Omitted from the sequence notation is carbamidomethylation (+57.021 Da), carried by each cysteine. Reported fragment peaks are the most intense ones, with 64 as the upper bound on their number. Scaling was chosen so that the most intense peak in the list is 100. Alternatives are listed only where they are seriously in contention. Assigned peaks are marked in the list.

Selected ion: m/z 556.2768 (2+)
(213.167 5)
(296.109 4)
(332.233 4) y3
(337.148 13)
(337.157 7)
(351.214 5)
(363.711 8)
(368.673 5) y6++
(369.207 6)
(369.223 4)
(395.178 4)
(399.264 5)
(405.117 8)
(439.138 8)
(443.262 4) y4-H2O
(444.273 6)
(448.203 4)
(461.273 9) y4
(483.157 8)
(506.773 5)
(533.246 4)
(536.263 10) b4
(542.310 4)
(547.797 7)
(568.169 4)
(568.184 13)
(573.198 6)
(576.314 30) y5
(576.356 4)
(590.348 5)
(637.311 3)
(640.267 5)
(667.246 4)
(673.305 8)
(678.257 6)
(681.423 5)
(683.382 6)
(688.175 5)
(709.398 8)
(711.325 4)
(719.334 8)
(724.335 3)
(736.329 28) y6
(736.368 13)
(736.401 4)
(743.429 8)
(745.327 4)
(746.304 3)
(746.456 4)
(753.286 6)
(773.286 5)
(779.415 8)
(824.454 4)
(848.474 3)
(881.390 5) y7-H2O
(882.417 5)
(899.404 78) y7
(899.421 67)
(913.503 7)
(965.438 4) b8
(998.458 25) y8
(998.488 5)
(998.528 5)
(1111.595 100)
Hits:
1. LVYCDEKGK (almost certain)
Modified residues: only the fixed ones | Theoretical neutral mass: 1110.5379 Da | Mass error: +1.0 ppm | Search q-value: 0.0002 | Residues the ladder does not order: K7-G8

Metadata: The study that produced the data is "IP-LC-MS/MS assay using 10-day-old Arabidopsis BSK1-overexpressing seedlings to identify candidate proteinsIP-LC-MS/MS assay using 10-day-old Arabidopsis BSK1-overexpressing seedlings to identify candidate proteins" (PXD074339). Sample source (organism): Arabidopsis thaliana. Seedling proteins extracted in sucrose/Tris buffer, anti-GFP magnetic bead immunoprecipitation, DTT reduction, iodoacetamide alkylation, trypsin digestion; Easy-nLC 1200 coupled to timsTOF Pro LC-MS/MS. Peptides were generated by digestion with trypsin. MS2 spectra: CID, acquired on timsTOF Pro.